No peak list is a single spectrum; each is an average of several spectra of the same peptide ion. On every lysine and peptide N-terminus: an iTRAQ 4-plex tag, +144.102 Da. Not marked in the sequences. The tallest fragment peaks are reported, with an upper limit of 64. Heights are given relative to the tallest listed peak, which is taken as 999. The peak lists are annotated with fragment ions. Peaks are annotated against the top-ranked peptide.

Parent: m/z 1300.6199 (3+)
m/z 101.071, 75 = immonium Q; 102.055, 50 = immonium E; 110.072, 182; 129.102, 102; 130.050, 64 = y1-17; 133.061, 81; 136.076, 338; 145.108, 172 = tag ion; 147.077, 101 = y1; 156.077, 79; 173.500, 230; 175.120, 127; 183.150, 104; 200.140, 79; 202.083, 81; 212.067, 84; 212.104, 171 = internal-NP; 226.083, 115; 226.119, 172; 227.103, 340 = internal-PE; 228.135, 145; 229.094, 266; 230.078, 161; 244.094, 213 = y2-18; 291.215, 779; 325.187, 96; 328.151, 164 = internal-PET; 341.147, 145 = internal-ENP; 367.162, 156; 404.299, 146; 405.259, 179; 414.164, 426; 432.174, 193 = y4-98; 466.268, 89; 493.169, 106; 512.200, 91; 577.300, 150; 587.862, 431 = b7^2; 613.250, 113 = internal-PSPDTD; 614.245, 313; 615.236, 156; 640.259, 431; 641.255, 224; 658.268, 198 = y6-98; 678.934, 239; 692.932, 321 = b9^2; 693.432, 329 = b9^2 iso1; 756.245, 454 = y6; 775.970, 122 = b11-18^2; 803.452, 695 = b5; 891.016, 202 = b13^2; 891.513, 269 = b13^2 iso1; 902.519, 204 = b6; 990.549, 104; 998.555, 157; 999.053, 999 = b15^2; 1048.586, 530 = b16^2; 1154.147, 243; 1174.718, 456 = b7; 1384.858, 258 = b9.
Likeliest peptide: KSPSDVKPLPSPDTDVPLS[+79.9663]SVEIENPETS[+79.9663]DQ (confidence 30%); else KSPSDVKPLPSPDTDVPLSS[+79.9663]VEIENPETS[+79.9663]DQ (confidence 30%); else KSPSDVKPLPSPDTDVPLS[+79.9663]SVEIENPET[+79.9663]SDQ (confidence 15%); else KSPSDVKPLPSPDTDVPLSS[+79.9663]VEIENPET[+79.9663]SDQ (confidence 15%)

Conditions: Organism: Plasmodium falciparum. Fragmentation: HCD.